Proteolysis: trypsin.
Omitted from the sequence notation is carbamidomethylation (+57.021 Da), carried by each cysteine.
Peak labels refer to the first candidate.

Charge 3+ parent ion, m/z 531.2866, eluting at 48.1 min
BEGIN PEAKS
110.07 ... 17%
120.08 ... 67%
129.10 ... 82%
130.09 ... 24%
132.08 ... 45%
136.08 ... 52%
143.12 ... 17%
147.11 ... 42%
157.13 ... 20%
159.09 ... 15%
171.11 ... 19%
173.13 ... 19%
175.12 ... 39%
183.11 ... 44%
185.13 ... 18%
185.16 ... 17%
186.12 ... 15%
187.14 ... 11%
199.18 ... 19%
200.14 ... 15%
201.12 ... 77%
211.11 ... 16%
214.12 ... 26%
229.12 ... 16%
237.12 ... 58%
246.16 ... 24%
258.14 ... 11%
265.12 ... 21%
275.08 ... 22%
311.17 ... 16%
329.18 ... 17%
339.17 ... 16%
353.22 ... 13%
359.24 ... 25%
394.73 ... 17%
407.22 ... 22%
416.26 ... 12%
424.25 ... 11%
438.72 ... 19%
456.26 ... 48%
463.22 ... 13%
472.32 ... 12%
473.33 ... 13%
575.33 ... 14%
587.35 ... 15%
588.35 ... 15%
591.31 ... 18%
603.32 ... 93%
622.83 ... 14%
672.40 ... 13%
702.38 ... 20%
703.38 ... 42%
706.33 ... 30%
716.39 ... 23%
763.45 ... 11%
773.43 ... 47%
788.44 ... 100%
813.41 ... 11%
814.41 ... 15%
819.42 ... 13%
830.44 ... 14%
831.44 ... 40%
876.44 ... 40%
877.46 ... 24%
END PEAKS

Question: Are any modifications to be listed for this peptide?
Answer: The answer is no.

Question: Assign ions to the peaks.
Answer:
y1 +K	147.11
y4 +DNS	463.22
y5 +K	591.31
y6 +D	706.33
y7 +L	819.42
y8 +G	876.44
y8++	438.72
b4	456.26
b5 +F	603.32
b7 +LG	773.43
b11++	622.83
y1-H2O	129.10
y1-NH3	130.09
a5	575.33
immonium F	120.08

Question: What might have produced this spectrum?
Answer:
- RAVEFLGLDKDNSK, 0.99

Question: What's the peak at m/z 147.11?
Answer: The peak at m/z 147.11 is assigned to y1, which represents the last residue (K), charge 1+.

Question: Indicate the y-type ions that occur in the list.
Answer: y1, y4, y5, y6, y7 and y8.

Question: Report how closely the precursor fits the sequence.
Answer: The computed m/z is 531.2861; the error is therefore +0.9 ppm.